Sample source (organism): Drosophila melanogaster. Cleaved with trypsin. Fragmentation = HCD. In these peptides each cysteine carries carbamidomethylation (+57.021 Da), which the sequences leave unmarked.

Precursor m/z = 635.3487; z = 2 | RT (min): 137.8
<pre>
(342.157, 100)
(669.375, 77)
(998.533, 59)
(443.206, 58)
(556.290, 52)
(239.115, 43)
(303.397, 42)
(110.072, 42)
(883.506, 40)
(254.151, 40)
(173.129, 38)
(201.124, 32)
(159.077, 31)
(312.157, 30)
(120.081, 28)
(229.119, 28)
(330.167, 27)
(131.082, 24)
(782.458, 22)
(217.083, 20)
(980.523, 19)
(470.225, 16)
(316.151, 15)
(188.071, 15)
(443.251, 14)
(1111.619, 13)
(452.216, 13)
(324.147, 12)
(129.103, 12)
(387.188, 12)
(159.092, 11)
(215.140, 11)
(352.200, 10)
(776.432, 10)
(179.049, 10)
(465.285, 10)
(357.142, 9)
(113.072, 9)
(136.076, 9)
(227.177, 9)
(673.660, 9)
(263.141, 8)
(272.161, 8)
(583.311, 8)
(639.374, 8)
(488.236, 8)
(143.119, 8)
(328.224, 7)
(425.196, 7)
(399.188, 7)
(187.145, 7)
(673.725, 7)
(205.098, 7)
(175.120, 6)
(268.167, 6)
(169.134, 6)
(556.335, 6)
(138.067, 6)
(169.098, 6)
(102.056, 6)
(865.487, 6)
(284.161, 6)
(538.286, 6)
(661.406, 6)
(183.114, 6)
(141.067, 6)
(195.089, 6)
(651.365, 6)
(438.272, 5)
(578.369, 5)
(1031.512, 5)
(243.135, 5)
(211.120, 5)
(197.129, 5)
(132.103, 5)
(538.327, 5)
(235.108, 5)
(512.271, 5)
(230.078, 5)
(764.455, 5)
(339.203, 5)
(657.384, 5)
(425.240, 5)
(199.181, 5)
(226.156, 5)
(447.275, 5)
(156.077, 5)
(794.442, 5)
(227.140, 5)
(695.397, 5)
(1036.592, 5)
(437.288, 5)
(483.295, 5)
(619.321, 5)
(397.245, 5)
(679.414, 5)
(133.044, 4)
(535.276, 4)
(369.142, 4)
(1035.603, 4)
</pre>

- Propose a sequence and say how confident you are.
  {"ASIDTILLTHW": "99%"}

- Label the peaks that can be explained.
  110.072 imm. H, 131.082 a2, 141.067 b2-H2O, 159.077 b2, 159.092 imm. W, 173.129 internal-SI-CO, 183.114 internal-SI-H2O, 187.145 internal-TI-CO, 197.129 internal-TI-H2O, 199.181 internal-IL-CO, 201.124 internal-SI, 205.098 y1, 211.120 internal-TH-CO, 215.140 internal-TI, 217.083 internal-DT, 227.177 internal-IL, 229.119 internal-ID, 239.115 internal-TH, 254.151 b3-H2O, 272.161 b3, 312.157 internal-IDT-H2O, 316.151 internal-SID, 324.147 y2-H2O, 328.224 internal-TIL, 330.167 internal-IDT, 342.157 y2, 352.200 internal-LTH, 387.188 b4, 425.196 y3-H2O, 443.206 y3, 443.251 internal-IDTI, 465.285 internal-LLTH, 470.225 b5-H2O, 488.236 b5, 556.290 y4, 583.311 b6-H2O, 651.365 y5-H2O, 669.375 y5, 782.458 y6, 883.506 y7, 980.523 y8-H2O, 998.533 y8, 1111.619 y9